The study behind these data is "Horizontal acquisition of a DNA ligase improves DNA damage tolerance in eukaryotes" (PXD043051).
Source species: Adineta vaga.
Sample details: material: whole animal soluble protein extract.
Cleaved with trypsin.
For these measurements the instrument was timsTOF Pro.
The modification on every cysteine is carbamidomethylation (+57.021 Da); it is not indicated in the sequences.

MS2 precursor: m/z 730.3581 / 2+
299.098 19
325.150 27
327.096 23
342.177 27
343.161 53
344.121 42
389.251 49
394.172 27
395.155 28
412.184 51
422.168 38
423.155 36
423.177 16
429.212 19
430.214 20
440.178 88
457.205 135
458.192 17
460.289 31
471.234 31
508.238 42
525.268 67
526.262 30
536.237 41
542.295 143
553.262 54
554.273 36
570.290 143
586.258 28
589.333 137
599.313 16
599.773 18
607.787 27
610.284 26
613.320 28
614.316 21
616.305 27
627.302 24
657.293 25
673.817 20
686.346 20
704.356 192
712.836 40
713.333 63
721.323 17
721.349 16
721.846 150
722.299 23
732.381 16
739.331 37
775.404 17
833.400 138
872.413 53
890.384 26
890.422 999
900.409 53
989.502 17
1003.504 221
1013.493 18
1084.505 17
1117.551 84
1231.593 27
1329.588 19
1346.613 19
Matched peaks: y3 +TLR 389.25 | y4 +A 460.29 | y5 +E 589.33 | y6 +D 704.36 | y7 +E 833.40 | y8 +G 890.42 | y9 +L 1003.50 | y10 +N 1117.55 | y11 +N 1231.59 | y11++ 616.31 | y12 +S(fo) 1346.61 | y12++ 673.82 | b3 +LS(fo)N 343.16 | b4 +N 457.21 | b5 +L 570.29 | y6-H2O 686.35 | y8-H2O 872.41 | y11-NH3++ 607.79 | y12-NH3 1329.59 | b3-H2O 325.15 | b4-NH3 440.18 | b5-NH3 553.26 | b6-NH3 610.28 | b7-NH3 739.33 | a4 429.21 | a5 542.30 | precursor-H2O++ 721.35 | precursor-NH3++ 721.85 | internal NNL 342.18 | internal S(fo)NN 344.12
Candidates:
1. LS(fo)NNLGEDEATLR: 90%
Modified residues: formylation on S2
Elemental formula: C59H98N18O25
Share of listed intensity explained: 75%
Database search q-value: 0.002
Measured neutral mass: 1458.702 Da